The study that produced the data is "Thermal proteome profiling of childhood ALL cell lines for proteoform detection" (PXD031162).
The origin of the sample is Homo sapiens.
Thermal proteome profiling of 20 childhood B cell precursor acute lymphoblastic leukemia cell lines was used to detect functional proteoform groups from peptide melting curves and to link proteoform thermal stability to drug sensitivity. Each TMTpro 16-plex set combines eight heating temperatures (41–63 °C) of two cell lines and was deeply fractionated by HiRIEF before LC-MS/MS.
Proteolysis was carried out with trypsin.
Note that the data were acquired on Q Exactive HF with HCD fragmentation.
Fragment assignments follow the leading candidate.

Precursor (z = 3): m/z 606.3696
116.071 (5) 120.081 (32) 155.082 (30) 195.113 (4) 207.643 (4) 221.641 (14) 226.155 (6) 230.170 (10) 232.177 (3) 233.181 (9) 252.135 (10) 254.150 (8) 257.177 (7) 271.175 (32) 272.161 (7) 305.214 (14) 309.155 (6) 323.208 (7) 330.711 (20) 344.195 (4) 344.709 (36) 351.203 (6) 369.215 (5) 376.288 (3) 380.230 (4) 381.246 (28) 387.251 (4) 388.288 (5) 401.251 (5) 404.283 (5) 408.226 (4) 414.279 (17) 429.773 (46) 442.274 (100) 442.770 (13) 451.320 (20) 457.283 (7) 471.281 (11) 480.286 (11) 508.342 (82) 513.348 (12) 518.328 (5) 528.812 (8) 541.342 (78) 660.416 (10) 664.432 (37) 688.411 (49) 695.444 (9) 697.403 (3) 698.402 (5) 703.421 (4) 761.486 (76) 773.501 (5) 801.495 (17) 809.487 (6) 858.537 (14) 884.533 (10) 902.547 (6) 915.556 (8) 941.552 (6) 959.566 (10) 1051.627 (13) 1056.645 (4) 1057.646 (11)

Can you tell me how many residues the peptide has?
Peptide length = 12 residues.

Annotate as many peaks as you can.
451.320 (y1 +K[TMTpro]); 508.342 (y2 +G); 664.432 (y4 +GV); 761.486 (y5 +P); 381.246 (y5++); 858.537 (y6 +P); 429.773 (y6++); 915.556 (y7 +G); 442.274 (b1 +[TMTpro]-H); 221.641 (b1++); 541.342 (b2 +V); 271.175 (b2++); 688.411 (b3 +F); 344.709 (b3++); 801.495 (b4 +L); 401.251 (b4++); 902.547 (b5 +T); 959.566 (b6 +G); 480.286 (b6++); 528.812 (b7++ +P); 884.533 (b5-H2O); 442.770 (b5-H2O++); 941.552 (b6-H2O); 471.281 (b6-H2O++); 414.279 (a1); 513.348 (a2); 660.416 (a3); 773.501 (a4); 155.082 (internal-GP); 195.113 (internal-PP); 252.135 (internal-GPP); 254.150 (internal-PGV); 272.161 (internal-LTG); 309.155 (internal-GPPG); 351.203 (internal-PPGV); 369.215 (internal-LTGP); 408.226 (internal-PPGVG); 120.081 (imm. F); 305.214 (cleaved tag)

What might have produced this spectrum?
[TMTpro]-HVFLTGPPGVGK[TMTpro], firm, 99%

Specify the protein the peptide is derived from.
Cancer-related nucleoside-triphosphatase (NTPCR, Q9BSD7), residues 4 to 15.

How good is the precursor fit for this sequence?
The theoretical value, m/z 606.3692, yields a relative error of +0.7 ppm.

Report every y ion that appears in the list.
y1, y2, y4, y5, y6 and y7.